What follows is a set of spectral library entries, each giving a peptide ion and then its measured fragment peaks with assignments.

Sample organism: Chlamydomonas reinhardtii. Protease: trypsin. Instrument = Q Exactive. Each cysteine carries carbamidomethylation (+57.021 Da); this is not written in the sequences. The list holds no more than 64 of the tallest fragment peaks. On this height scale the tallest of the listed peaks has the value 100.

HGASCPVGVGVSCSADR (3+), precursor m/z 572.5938
258.099 [10]
341.158 [8]
341.667 [6]
348.147 [13] y(6)^2
355.159 [12] b(7)^2
358.122 [4]
383.675 [17] b(8)^2
400.220 [6]
419.206 [7]
422.179 [8]
430.201 [7] y(4)-H2O
433.213 [10]
448.215 [11] y(4)
454.854 [9]
462.715 [6]
476.219 [3]
476.720 [10]
485.190 [4] a(5)
487.186 [8]
506.763 [8]
511.254 [9] b(11)^2
511.891 [8]
512.269 [11]
513.193 [37] b(5)
517.240 [6]
542.221 [7]
555.261 [9]
562.255 [6]
566.922 [8] prec-NH3^3
575.578 [3]
576.035 [2]
586.256 [7]
604.202 [7]
608.241 [29] y(5)
608.262 [9]
669.797 [8]
681.267 [4]
681.317 [4] a(7)
695.282 [30] y(6)
709.315 [17] b(7)
709.882 [2]
738.285 [7]
766.304 [3]
766.329 [82] b(8)
766.535 [4]
774.262 [5]
793.837 [6]
794.343 [8] y(7)
820.360 [7]
851.366 [100] y(8)
865.392 [27] b(9)
865.408 [17]
922.423 [21] b(10)
924.964 [9]
949.386 [10]
951.434 [5]
1007.454 [13] y(10)
1008.469 [16]
1010.456 [4]
1022.529 [7]
1109.539 [6]
1203.566 [6] y(12)
1715.755 [55] prec
1717.659 [34]
How sure: 99%

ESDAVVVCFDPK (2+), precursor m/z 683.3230
243.137 [11]
244.167 [39] y(2)
314.104 [8] b(3)-H2O
357.143 [22]
385.139 [65] b(4)-H2O
385.207 [23] DAVV internal
403.145 [23] b(4)
423.133 [17] CFD internal
431.191 [22]
454.237 [22]
484.203 [12] b(5)-H2O
502.220 [11] b(5)
506.231 [16]
506.267 [25] y(4)
522.198 [16]
545.572 [5]
649.274 [12] y(5)-NH3
666.291 [17] y(5)
720.349 [20]
765.358 [84] y(6)
765.389 [6]
791.361 [7]
802.468 [15]
820.360 [11]
832.449 [8]
864.425 [100] y(7)
923.484 [29]
963.472 [12]
963.580 [11]
973.498 [10]
1034.541 [45] y(9)
1086.530 [11]
1122.563 [10]
1221.531 [18]
How sure: 99%

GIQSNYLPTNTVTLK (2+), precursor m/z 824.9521
276.131 [4]
278.114 [4] NY internal
314.154 [4]
330.109 [5]
330.141 [5] QSN internal
337.152 [4]
365.142 [9]
368.191 [5] b(4)-H2O
380.198 [5]
392.204 [5]
437.222 [4]
442.235 [5]
448.186 [8]
461.308 [4]
462.228 [4]
465.210 [11]
466.219 [5]
470.241 [4]
475.175 [4]
476.181 [8]
488.180 [4]
495.261 [5]
499.251 [5]
501.772 [7]
513.270 [4] PTNTV internal
526.234 [4]
533.213 [4]
548.252 [4]
556.259 [5]
561.364 [4] y(5)
572.312 [5]
575.812 [5]
588.279 [5]
597.332 [4]
606.287 [5]
608.352 [5]
614.299 [4]
616.841 [4]
629.278 [4]
663.308 [26] b(6)
674.359 [4]
675.401 [13] y(6)
690.885 [4]
702.350 [5]
721.885 [12]
730.364 [9]
733.371 [4]
740.395 [6]
749.402 [4]
758.382 [6] b(7)-H2O
776.396 [10] b(7)
789.409 [5]
806.955 [4]
822.480 [4]
873.507 [100] y(8)
948.989 [6]
961.461 [4]
969.561 [4] y(9)-NH3
986.588 [31] y(9)
1030.445 [4]
1149.638 [4] y(10)
1263.700 [8] y(11)
1350.749 [4] y(12)
1460.758 [8] y(13)-H2O
How sure: 99%

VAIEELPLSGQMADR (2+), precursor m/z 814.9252
213.164 [4]
284.201 [9] b(3)
288.135 [6]
300.124 [4]
300.194 [4]
301.120 [4]
320.169 [5]
342.206 [7]
361.185 [6] y(3)
369.193 [7]
373.178 [4]
386.156 [5]
411.192 [4]
429.197 [11]
439.264 [4]
455.257 [4]
472.243 [4]
476.257 [4]
509.228 [4]
525.280 [6]
526.321 [6]
529.343 [4]
541.265 [5]
542.289 [17] b(5)
555.295 [12]
564.277 [13]
569.252 [4]
577.233 [4]
585.281 [4]
604.280 [5]
608.248 [4]
609.370 [4]
638.348 [4]
655.371 [19] b(6)
668.230 [4]
677.308 [7] y(6)
681.255 [5]
710.821 [4]
726.724 [4]
729.765 [4]
733.222 [4]
752.420 [5] b(7)
798.051 [4]
803.708 [4]
804.908 [5]
864.419 [9]
877.415 [4] y(8)
878.410 [4]
920.943 [19]
952.541 [5] b(9)
964.503 [4]
974.474 [100] y(9)
1021.437 [4]
1028.067 [4]
1030.496 [5]
1077.535 [6]
1078.020 [11]
1087.554 [7] y(10)
1091.543 [4]
1107.930 [6]
1174.090 [5]
1216.590 [10] y(11)
1277.652 [4]
1345.627 [5] y(12)
How sure: 99%